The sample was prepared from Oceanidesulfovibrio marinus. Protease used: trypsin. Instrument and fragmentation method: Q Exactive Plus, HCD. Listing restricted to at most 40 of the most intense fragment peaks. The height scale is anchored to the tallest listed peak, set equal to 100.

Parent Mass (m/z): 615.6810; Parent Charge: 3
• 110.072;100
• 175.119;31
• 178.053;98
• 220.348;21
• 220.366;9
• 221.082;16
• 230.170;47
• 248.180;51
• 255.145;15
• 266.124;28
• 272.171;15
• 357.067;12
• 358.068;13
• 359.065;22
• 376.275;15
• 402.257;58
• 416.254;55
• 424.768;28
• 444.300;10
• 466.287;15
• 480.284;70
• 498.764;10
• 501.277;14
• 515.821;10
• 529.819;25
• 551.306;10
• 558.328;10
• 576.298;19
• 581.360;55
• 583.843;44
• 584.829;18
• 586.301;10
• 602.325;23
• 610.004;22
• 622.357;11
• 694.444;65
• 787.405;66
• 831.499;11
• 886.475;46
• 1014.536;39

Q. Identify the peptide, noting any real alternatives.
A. (+229.16)-LTHLHQVGQTGATPR
Confidence in the match: 0.99
Alternative assignments: none close

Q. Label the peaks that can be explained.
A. 110.072 imm. H, 480.284 b6++, 787.405 y8, 694.444 b4, 581.360 b3, 416.254 b5++, 230.170 whole tag, 886.475 y9, 1014.536 y10, 175.119 y1, 266.124 internal HQ, 529.819 b7++, 602.325 y6, 610.004 precursor-NH3+++, 576.298 y11++, 272.171 y2, 255.145 y2-NH3, 501.277 y5, 831.499 b5, 622.357 b9++, 498.764 y10-H2O++, 558.328 b8++, 444.300 b2

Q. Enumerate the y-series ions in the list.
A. y1, y2, y5, y6, y8, y9, y10 and y11.